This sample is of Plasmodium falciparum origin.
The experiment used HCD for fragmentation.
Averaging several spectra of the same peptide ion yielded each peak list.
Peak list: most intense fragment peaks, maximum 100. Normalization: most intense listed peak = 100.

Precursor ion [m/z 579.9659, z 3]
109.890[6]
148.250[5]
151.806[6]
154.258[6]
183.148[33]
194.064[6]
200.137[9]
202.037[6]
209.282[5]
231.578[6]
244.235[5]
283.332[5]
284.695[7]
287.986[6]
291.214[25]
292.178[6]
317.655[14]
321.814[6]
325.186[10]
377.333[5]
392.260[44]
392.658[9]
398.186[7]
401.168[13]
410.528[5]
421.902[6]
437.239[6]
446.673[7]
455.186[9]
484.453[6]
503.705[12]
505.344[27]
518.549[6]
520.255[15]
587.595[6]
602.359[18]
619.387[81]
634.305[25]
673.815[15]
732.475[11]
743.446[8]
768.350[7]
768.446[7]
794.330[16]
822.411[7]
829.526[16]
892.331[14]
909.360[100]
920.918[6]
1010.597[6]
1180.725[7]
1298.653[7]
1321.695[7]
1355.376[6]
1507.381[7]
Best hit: (+144.10)-FNNNC(+57.02)DPINLTK(+144.10) 99%
PTMs: an iTRAQ 4-plex tag on the N-terminus, carbamidomethylation on C5 and an iTRAQ 4-plex tag on K12
Calculated monoisotopic mass: 1736.8759 Da
Intensity explained: 56%
Cleavages seen: 10 of 11
Fragment matches:
y1	291.214
b1	292.178
internal-PIN	325.186
y2	392.260
y3	505.344
b3	520.255
y4-NH3	602.359
y4	619.387
b4	634.305
y5	732.475
b5	794.330
y6	829.526
b6-NH3	892.331
b6	909.360